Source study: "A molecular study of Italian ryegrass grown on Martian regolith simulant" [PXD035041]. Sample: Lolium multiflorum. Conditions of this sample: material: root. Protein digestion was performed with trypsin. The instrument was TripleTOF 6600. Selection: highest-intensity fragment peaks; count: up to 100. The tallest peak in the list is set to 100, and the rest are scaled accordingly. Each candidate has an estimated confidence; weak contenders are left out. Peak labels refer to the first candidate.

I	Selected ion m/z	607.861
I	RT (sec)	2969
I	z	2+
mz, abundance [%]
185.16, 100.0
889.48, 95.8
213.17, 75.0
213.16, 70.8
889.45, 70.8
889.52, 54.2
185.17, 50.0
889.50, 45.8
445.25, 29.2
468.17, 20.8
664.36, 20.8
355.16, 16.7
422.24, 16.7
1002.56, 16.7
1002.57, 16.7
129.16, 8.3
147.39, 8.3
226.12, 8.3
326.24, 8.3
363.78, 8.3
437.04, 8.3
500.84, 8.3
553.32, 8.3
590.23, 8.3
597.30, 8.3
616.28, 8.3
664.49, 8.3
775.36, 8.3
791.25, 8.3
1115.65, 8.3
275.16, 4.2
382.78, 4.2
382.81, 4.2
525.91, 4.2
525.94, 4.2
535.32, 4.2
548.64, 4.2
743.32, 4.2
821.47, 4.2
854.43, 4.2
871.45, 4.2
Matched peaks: a2 = 185.16 | b2 = 213.16 | int(PQ) = 226.12 | y3 = 275.16 | b3 = 326.24 | int(PQE) = 355.16 | y4 = 422.24 | y8^2+ = 445.25 | y5 = 535.32 | y6 = 664.36 | y8-H2O = 871.45 | y8 = 889.48 | y9 = 1002.56 | y10 = 1115.65
Possible peptides:
  VLLPQELFGAK [99%]
Mods: none; Molecular formula: C58H95N13O15; Calculated monoisotopic mass: 1213.7071 Da; Share of listed intensity explained: 46%; Bonds covered: 7 of 10; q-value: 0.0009; Species: Lolium multiflorum; Observed mass: 1213.707 Da